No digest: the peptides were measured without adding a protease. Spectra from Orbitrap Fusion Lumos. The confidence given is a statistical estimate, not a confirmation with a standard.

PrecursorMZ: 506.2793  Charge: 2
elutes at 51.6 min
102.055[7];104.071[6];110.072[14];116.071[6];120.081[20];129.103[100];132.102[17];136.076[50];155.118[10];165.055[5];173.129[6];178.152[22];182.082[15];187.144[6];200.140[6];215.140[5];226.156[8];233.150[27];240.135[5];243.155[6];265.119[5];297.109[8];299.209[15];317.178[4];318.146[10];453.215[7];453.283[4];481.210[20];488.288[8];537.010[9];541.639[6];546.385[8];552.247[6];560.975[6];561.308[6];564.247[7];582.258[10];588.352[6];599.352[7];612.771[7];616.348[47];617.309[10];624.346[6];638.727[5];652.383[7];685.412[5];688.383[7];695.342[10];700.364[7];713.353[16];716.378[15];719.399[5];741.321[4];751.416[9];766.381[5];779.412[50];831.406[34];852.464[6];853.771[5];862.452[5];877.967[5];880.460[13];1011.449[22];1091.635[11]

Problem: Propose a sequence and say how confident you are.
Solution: KVAPGYYTL
ID confidence: almost certain

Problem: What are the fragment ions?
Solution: 132.102 (y1) | 136.076 (immonium Y) | 215.140 (y2-H2O) | 233.150 (y2) | 299.209 (b3) | 318.146 (int(PGY)) | 453.283 (b5) | 481.210 (int(PGYY)) | 582.258 (int(PGYYT)) | 588.352 (a6) | 616.348 (b6) | 695.342 (y6-H2O) | 713.353 (y6) | 751.416 (a7) | 766.381 (y7-H2O) | 779.412 (b7) | 852.464 (a8) | 862.452 (b8-H2O) | 880.460 (b8)

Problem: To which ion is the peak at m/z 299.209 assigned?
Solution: The ion b3 gives the peak at m/z 299.209; it corresponds to the first 3 residues (KVA), charge 1+.

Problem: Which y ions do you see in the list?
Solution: y1, y2 and y6.

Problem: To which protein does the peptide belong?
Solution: Integrin beta-4 (ITGB4, P16144), residues 915 to 923.